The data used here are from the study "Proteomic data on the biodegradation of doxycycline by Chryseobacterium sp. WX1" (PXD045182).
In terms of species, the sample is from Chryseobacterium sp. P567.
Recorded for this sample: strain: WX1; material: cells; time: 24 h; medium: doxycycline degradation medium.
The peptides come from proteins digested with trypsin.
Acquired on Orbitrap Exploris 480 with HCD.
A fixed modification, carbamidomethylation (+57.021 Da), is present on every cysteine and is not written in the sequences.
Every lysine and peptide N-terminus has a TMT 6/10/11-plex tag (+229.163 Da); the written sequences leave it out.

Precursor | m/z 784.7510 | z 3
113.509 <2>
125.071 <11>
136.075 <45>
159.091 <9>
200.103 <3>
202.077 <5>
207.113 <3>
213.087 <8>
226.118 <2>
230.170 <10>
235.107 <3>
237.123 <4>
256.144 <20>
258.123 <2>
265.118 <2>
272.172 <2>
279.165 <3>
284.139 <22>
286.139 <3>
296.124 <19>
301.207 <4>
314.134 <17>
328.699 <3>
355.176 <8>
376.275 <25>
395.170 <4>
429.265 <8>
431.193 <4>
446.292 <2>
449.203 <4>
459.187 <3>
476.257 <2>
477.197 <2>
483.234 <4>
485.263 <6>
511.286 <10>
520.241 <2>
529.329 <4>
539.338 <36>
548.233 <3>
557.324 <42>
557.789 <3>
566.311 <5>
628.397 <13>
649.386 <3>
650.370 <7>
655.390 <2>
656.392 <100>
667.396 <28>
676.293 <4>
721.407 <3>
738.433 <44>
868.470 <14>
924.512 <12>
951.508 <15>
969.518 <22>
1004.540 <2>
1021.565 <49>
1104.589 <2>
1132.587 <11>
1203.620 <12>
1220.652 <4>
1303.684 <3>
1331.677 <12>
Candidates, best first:
1. AQQVPDTYAQPWAQYK, 99%
Elemental formula: C103[13C]8H164N24[15N]2O30 | Error: -0.2 ppm | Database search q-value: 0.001 | From protein: Gliding motility protein GldM (EU348_15010, A0A411DQ30) | Position in protein: 66-81 | Observed mass: 2351.231 Da | Residues whose order the peaks leave open: P5-D6
Peak assignments:
136.075  imm(Y)
159.091  imm(W)
200.103  int. AQ
207.113  int. YA-CO
213.087  int. PD
226.118  int. QP
230.170  tag ion
235.107  int. YA
237.123  int. TY-CO
256.144  int. PW-CO
258.123  int. WA
265.118  int. TY
284.139  int. PW
296.124  int. PDT-H2O
301.207  b1+
314.134  int. PDT
355.176  int. PWA
376.275  y1+
429.265  b2+
477.197  int. PDTY
483.234  int. AQPW
511.286  y6++
529.329  a3+
539.338  y2+
548.233  int. PDTYA
557.324  b3+
628.397  a4+
649.386  y3-H2O+
650.370  y3-NH3+
656.392  b4+
667.396  y3+
676.293  int. PDTYAQ
721.407  y4-NH3+
738.433  y4+
868.470  b6+
924.512  y5+
951.508  b7-H2O+
969.518  b7+
1004.540  y6-NH3+
1021.565  y6+
1104.589  a8+
1132.587  b8+
1203.620  b9+
1220.652  y8+
1303.684  a10+
1331.677  b10+